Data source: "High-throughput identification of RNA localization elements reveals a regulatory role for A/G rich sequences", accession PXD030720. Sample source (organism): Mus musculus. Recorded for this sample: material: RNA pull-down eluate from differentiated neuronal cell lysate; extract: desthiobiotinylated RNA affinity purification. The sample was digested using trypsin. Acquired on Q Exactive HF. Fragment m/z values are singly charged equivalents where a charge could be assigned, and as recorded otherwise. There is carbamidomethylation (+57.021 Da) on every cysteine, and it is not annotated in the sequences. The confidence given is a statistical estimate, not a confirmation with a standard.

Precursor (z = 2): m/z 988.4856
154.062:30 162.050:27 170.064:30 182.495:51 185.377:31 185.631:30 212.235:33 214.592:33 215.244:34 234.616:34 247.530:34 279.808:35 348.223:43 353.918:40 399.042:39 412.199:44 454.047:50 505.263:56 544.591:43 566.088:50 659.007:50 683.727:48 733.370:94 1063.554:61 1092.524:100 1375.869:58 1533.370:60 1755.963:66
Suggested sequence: DVIANSNAVLMDLDSGDVK
P(correct): 0.60
Alternatives: none found
Observed mass: 1974.957 Da
Assignments: {"y5": 505.263, "y7": 733.370, "y10": 1092.524}